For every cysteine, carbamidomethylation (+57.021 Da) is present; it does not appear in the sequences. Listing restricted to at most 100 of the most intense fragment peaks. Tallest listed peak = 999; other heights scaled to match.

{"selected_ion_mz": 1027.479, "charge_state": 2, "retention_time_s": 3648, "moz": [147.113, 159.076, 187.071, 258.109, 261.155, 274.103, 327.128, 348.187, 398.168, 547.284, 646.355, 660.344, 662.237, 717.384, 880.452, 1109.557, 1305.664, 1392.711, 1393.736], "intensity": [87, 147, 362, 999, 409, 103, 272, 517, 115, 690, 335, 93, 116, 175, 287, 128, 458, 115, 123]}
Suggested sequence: ADAMSADSPVTQYAVAQSGGK (confidence 99%)
Modifications: none; Elemental formula: C85H136N24O33S; Monoisotopic mass: 2052.9422 Da; Share of listed intensity explained: 89%; Bond coverage: 12 of 20; Neutral mass: 2052.943 Da
Assignments: y1 (147.113); a2 (159.076); b2 (187.071); b3 (258.109); y3 (261.155); internal SAD (274.103); y4 (348.187); y6 (547.284); y7 (646.355); b7 (662.237); y8 (717.384); y9 (880.452); y11 (1109.557); y13 (1305.664); y14 (1392.711)

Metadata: The sample under study is from Microbacterium sp. LEw-1055. Recorded for this sample: strain: Viu22. The digesting enzyme was trypsin. Note that the instrument was Q Exactive HF.